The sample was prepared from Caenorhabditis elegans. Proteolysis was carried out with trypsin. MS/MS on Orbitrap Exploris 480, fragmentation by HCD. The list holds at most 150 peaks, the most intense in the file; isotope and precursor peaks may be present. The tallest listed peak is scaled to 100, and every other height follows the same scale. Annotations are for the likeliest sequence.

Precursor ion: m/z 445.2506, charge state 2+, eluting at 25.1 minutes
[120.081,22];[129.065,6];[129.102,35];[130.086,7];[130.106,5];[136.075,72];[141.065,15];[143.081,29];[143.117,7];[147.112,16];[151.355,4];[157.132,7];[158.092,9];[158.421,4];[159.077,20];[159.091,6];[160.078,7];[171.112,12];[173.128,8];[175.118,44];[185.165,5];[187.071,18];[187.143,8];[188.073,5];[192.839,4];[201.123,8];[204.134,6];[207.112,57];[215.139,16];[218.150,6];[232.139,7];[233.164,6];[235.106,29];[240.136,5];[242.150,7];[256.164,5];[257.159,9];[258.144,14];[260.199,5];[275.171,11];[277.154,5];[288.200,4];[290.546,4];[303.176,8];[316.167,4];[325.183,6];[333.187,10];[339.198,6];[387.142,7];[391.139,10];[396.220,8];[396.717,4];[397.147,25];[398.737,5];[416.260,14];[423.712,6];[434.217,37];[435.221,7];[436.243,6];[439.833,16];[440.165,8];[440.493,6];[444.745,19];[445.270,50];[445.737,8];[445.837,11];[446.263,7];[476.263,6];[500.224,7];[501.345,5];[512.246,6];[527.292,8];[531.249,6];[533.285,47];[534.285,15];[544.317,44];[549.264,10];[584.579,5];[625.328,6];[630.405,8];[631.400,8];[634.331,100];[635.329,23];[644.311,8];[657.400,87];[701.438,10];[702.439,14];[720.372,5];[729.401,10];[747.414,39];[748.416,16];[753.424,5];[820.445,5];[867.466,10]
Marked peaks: y1 175.118; y2 303.176; y3 434.217; y4 533.285; y5 634.331; y6 747.414; b2 143.081; b3 256.164; y1-NH3 158.092; y6-H2O 729.401; b4-H2O 339.198; precursor-H2O++ 436.243; y3 isotope 435.221; y4 isotope 534.285; y5 isotope 635.329; y6 isotope 748.416
Peptide: AALTVMQR - very high
Explained intensity: 29% | Cleavages seen: 6 of 7 | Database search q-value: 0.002 | Protein: Pre-mRNA-splicing factor SYF1 (syf-1, P91175) | Location: 457-464 | Residues whose order the peaks leave open: none